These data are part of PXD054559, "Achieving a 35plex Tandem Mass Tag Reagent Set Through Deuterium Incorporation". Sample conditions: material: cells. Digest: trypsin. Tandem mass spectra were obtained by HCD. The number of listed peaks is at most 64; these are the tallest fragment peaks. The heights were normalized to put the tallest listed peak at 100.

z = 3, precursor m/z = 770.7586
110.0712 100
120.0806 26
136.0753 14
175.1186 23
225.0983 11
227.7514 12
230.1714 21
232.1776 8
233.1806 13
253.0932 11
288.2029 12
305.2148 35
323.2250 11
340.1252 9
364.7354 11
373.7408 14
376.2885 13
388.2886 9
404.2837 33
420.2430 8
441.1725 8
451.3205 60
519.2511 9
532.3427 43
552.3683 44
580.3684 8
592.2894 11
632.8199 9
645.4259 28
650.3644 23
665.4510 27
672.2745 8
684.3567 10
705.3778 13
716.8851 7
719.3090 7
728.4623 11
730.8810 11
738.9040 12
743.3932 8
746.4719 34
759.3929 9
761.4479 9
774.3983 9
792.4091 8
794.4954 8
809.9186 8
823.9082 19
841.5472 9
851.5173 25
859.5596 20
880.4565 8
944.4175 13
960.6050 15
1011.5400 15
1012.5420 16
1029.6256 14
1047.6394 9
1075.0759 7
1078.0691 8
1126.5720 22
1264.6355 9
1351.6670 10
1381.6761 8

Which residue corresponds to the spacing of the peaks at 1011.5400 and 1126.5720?
That is a gap of 115.0320, so it matches aspartate (D) (residue mass 115.0269).

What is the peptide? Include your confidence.
1. (+304.21)-VQITLTSHDC(+57.02)GELTK(+304.21) [99%]

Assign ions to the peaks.
110.0712 is imm H, 451.3205 is y1, 552.3683 is y2, 532.3427 is b2, 305.2148 is intact tag, 746.4719 is b4, 404.2837 is b1, 645.4259 is b3, 665.4510 is y3, 851.5173 is y5, 650.3644 is b9^2, 1126.5720 is y7, 859.5596 is b5, 1012.5420 is y6 iso1, 1011.5400 is y6, 960.6050 is b6, 1029.6256 is b7-18, 376.2885 is a1, 728.4623 is b4-18, 253.0932 is int(HD), 225.0983 is int(SH), 340.1252 is int(SHD), 1047.6394 is b7, 841.5472 is b5-18, 794.4954 is y4, 441.1725 is int(TSHD)

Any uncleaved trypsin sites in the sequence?
Zero missed sites.

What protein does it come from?
Pterin-4-alpha-carbinolamine dehydratase 2 (PCBD2, Q9H0N5), residues 100 to 114.

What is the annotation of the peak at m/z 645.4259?
Peak at m/z 645.4259, assigned b3: the first 3 residues (VQI), charge 1+.